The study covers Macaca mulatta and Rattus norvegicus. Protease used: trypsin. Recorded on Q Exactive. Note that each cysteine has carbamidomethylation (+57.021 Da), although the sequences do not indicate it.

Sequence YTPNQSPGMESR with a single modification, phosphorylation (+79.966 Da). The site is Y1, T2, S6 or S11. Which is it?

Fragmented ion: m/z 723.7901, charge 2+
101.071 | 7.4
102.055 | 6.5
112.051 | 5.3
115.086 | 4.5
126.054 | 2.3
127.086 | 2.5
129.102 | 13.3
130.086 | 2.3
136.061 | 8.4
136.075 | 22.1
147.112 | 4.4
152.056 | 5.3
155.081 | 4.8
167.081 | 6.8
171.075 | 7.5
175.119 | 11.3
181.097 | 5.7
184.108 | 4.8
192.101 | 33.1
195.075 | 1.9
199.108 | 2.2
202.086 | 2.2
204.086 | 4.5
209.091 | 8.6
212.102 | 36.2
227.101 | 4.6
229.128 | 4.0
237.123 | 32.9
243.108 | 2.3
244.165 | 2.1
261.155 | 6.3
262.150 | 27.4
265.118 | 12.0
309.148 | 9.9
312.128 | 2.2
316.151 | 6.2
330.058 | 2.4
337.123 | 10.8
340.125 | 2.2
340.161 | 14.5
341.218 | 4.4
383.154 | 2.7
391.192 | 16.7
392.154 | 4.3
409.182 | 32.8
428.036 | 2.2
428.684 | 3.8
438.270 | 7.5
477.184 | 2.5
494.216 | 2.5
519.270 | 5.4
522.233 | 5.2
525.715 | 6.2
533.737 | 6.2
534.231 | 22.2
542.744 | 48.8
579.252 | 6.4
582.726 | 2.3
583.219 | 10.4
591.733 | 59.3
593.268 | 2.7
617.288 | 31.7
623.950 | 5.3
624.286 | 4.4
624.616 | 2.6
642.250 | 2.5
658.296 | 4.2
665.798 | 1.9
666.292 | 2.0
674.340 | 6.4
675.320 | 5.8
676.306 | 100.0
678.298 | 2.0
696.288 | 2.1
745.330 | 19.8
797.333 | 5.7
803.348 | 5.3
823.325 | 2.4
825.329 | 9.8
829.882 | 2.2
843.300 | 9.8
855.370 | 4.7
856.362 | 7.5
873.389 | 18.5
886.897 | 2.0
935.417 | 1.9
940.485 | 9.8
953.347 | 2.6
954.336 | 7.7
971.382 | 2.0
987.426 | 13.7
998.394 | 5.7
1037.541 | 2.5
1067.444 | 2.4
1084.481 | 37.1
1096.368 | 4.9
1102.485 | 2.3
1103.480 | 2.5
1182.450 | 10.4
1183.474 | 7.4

Modification at S6 explains b2 at 265.118, y10(2+) at 591.733 and y10 at 1182.450; modification at T2 does not. A modification at S6 accounts for b2 at 265.118, y10(2+) at 591.733 and y10 at 1182.450, whereas one at Y1 does not. Judged by y2 at 262.150, y3 at 391.192 and y6 at 676.306, the fit is to S6 and not to S11. The peptide is YTPNQS[Phospho]PGMESR, with the modification on S6.

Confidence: 99%
Marked peaks:
101.07,imm Q
102.06,imm E
127.09,int. PG-CO
136.08,imm Y
155.08,int. PG
175.12,y1
181.10,int. TP-H2O
184.11,int. PN-CO
199.11,int. TP
212.10,int. PN
237.12,a2
243.11,int. NQ
262.15,y2
265.12,b2
340.16,int. PNQ
391.19,y3
477.18,y8-H2O(2+)
494.22,y9-H3PO4(2+)
522.23,y4
542.74,y10-H3PO4(2+)
579.25,y5
582.73,y10-H2O(2+)
583.22,y10-NH3(2+)
591.73,y10(2+)
593.27,y11-H3PO4(2+)
642.25,y11(2+)
658.30,y6-H2O
676.31,y6
745.33,y7-H3PO4
843.30,y7
873.39,y8-H3PO4
953.35,y8-H2O
954.34,y8-NH3
987.43,y9-H3PO4
1084.48,y10-H3PO4
1182.45,y10